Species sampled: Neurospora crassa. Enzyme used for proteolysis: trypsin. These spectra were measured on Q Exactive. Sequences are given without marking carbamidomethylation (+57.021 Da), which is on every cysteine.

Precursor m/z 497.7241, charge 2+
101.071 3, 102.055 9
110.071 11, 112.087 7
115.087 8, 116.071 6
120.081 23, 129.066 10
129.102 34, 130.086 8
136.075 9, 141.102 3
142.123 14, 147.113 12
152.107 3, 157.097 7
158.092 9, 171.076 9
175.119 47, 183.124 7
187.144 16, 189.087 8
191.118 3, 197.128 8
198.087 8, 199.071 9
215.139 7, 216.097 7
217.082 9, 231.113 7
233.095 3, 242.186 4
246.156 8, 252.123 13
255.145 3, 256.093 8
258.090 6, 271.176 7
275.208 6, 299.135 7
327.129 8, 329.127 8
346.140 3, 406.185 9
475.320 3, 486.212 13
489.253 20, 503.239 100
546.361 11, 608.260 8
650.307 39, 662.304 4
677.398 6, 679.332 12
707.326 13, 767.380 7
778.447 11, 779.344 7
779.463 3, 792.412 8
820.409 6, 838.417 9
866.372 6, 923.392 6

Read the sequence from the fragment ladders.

The neutral mass calculated from the precursor m/z 497.7241 and charge 2+ is 993.434 Da.

y series, read from the C-terminus, beginning at water plus a proton (19.018):
y1 175.119: +156.101 = R
y2 246.156: +71.037 = A
y3 406.185: +160.029 = C(+57.02)
y4 503.239: +97.054 = P
y5 650.307: +147.068 = F
y6 779.344: +129.037 = E
y7 866.372: +87.028 = S
y8 923.392: +57.020 = G
Last y ion to MH+: 71.05 = A

From the N-terminus, the b series, with one proton (1.007) as its origin:
b 129.066: +128.059 = a gap that may be Q, or A + G (this step gives no order)
b 216.097: +87.031 = S

Matched peptide: AGSEFPCAR. Calculated mass: 993.434 Da.

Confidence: 99%
Assigned peaks: 101.071 is a2; 102.055 is Imm-E; 112.087 is Imm-R-NH3; 120.081 is Imm-F; 129.066 is b2; 158.092 is y1-NH3; 175.119 is y1; 189.087 is int. SE-CO; 198.087 is b3-H2O; 199.071 is int. SE-H2O; 216.097 is b3; 217.082 is int. SE; 246.156 is y2; 252.123 is y4++; 258.090 is int. PC; 327.129 is b4-H2O; 329.127 is int. PCA; 406.185 is y3; 486.212 is y4-NH3; 503.239 is y4; 650.307 is y5; 779.344 is y6; 866.372 is y7; 923.392 is y8